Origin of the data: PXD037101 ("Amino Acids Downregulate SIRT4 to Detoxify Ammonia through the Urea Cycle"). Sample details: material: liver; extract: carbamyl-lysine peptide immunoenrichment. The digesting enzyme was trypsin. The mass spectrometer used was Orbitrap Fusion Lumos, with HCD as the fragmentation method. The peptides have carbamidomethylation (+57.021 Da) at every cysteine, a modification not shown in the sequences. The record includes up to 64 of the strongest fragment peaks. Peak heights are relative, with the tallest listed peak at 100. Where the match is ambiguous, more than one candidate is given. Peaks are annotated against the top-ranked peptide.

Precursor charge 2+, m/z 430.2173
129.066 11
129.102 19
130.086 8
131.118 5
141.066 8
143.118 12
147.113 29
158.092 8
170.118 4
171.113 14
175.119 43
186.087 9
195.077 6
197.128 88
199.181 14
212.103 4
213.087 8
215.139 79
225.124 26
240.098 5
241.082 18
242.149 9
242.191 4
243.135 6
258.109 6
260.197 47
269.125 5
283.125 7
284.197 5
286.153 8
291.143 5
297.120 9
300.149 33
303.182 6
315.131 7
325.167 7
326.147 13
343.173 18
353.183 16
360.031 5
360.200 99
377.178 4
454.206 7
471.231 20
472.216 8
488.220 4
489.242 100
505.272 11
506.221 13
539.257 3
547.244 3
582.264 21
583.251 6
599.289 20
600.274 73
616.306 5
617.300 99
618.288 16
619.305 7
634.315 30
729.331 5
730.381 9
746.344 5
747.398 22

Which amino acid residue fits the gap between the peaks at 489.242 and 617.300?
The residue matching the gap of 128.058 is glutamine (Q), residue mass 128.059.

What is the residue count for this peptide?
A total of 7 residues.

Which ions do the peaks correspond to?
175.119: y1 +R; 360.200: y3 +GQ; 489.242: y4 +E; 617.300: y5 +Q; 730.381: y6 +L; 243.135: b2 +EL; 158.092: y1-NH3; 286.153: y2-NH3; 343.173: y3-NH3; 471.231: y4-H2O; 472.216: y4-NH3; 599.289: y5-H2O; 600.274: y5-NH3; 300.149: y5-H2O++; 225.124: b2-H2O; 353.183: b3-H2O; 215.139: a2; 186.087: int GQ; 240.098: int QE-H2O; 242.149: int LQ; 258.109: int QE; 297.120: int QEG-H2O; 315.131: int QEG

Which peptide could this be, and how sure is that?
ELQEGQR
Reliability: 99%
Could also be: none